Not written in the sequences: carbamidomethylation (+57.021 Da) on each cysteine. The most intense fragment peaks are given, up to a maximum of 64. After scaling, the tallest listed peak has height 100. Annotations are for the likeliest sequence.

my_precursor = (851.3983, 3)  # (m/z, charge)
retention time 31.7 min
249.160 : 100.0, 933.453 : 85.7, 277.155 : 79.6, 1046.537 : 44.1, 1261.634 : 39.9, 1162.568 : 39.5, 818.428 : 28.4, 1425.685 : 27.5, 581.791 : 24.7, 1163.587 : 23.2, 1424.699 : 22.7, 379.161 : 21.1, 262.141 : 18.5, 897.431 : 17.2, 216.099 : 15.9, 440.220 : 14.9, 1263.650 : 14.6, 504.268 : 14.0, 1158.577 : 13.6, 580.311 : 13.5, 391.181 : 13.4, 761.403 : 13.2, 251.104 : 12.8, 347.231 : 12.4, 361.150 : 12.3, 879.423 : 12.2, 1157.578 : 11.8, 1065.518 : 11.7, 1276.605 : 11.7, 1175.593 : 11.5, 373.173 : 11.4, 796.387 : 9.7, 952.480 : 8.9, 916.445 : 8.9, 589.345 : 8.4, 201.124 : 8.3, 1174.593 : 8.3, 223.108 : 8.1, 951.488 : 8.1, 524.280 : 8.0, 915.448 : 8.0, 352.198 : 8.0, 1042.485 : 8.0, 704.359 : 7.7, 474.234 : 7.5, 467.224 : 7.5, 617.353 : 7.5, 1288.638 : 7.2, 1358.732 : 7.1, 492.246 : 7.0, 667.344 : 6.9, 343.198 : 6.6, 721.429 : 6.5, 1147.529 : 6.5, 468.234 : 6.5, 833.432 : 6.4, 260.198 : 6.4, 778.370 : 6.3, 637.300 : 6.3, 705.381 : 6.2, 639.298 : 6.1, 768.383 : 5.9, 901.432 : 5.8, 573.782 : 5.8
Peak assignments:
* 260.198 = y2
* 347.231 = y3
* 721.429 = y6
* 951.488 = y8
* 1065.518 = y9
* 1162.568 = y10
* 581.791 = y10++
* 1276.605 = y11
* 352.198 = b3
* 467.224 = b4
* 580.311 = b5
* 667.344 = b6
* 796.387 = b7
* 897.431 = b8
* 1147.529 = b10
* 818.428 = y7-H2O
* 933.453 = y8-H2O
* 778.370 = b7-H2O
* 879.423 = b8-H2O
* 440.220 = b8-H2O++
* 1042.485 = b9-H2O
ID: TIHDLSETYSENPNDDNFLSLK, probability 0.99
Molecular formula: C110H166N28O42; Intensity explained: 33%; Bonds covered: 14 of 21; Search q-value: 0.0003; Termini: one end was not made by the enzyme; Order taken from the database: T1-H3, Y9-S10, N17-L19, L21-K22

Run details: Sample conditions: organism: Plasmodium falciparum; strain: NF54; extract: streptavidin pull-down of biotinylated proteins; method: nanoLC-MS/MS Orbitrap Exploris 480 DDA positive mode. Protease used: trypsin. Fragmented using HCD.